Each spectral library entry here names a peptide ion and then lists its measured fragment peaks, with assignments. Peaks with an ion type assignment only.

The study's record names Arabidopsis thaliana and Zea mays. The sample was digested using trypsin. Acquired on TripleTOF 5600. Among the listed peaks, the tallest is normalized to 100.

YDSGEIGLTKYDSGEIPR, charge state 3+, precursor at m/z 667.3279
136.081 57 a1
203.067 17 int. DS
251.110 33 a2
279.102 70 b2
366.140 10 b3
385.256 31 y3
405.135 10 b4-H2O
407.191 10 int. KYD
571.320 20 y5
658.357 41 y6
773.377 33 y7
910.451 17 y17-NH3^2+
918.951 40 y17^2+
919.432 10 y8-NH3
936.436 100 b9
1064.546 17 b10
1065.532 13 b10 13C
1148.582 7 y10-NH3
1165.610 60 y10
1278.671 13 y11
1335.688 73 y12
1448.754 37 y13
1703.871 11 y16-H2O
1721.857 93 y16
Estimated confidence: 0.99

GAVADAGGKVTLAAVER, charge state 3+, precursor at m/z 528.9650
228.133 29 b3
286.162 15 y2-H2O
299.174 14 b4
403.230 29 y3
414.208 17 b5
474.270 47 y4
485.240 14 b6
545.293 24 y5
658.393 33 y6
728.911 34 y15^2+
759.434 57 y7
826.437 14 b10
858.497 41 y8
1100.645 34 y11
1286.715 99 y13
1357.754 100 y14
Estimated confidence: 0.99